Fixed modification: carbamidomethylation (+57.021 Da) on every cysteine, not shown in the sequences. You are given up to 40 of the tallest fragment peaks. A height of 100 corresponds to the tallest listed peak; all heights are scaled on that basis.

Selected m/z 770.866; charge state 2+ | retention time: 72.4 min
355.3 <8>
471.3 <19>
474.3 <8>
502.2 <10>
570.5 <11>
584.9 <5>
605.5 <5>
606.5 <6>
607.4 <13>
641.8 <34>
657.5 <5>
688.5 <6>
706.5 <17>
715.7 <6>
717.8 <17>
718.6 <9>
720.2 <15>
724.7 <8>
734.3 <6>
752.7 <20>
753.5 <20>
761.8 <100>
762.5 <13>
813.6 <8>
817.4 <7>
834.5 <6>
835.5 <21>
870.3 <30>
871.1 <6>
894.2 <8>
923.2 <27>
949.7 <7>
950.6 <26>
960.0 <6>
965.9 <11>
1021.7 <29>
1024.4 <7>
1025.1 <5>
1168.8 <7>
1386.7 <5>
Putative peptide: EENFADEVK[Label:13C(6)15N(2)]GQMK[Label:13C(6)15N(2)]
Match probability: 99%
Competing matches: none in contention
Formula: C52[13C]12H101N13[15N]4O24S | Matched intensity: 51% | Backbone bonds with an ion: 9 of 12 | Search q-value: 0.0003 | From protein: Elongation factor Ts (tsf, A6QGF7) | Protein positions: 281-293 | Taxon: Staphylococcus aureus | Observed mass: 1539.717 Da | Order taken from the database: G10-M12
Peak annotations: {"b3-18": 355.3, "y4": 471.3, "b4-18": 502.2, "y10^2+": 584.9, "y5": 607.4, "y11^2+": 641.8, "y6": 706.5, "precursor-18^2+": 761.8, "y7": 835.5, "y8": 950.6, "y9": 1021.7, "y10": 1168.8, "b12": 1386.7}

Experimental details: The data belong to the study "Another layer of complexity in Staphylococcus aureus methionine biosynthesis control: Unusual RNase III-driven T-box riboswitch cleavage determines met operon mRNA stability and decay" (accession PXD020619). The specimen is from Staphylococcus aureus subsp. aureus str. Newman. Digestion was done with trypsin. Fragment ions were generated by CID. Fragment m/z values are accurate only to about 0.5.